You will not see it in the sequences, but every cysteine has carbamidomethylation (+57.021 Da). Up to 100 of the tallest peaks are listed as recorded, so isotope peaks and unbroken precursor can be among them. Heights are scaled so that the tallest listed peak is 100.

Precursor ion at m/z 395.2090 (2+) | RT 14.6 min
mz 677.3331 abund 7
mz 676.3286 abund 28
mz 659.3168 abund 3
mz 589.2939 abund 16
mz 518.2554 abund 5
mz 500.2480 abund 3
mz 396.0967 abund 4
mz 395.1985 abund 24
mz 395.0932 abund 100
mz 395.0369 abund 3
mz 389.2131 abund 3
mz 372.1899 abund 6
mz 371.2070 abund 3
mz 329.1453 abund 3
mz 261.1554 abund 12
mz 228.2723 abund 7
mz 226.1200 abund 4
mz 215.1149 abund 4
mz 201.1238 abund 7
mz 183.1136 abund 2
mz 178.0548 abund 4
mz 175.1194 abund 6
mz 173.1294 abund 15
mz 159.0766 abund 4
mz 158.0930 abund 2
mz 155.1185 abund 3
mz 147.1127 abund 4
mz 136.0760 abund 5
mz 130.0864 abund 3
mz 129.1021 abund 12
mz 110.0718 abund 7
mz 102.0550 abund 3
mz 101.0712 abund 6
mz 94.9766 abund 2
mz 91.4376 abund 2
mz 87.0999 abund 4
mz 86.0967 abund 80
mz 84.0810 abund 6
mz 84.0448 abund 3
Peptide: LSAEQNK
Match probability: 0.99
Modified residues: none | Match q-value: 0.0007 | Precursor neutral mass: 788.403 Da
Interpreted peaks: E-H2O immonium (84.04), K-NH3 immonium (84.08), L/I immonium (86.10), L/I immonium 13C (87.10), Q immonium (101.07), E immonium (102.06), y1-H2O (129.10), y1-NH3 (130.09), y1 (147.11), int SA (159.08), a2 (173.13), b2-H2O (183.11), b2 (201.12), y2 (261.16), int AEQ (329.15), y3-NH3 (372.19), y3 (389.21), y4-H2O (500.25), y4 (518.26), y5 (589.29), y6 (676.33), y6 13C (677.33)

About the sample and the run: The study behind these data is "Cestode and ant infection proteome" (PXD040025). Organism: Temnothorax nylanderi. The digest was prepared with trypsin. Data were collected with HCD fragmentation on Q Exactive HF.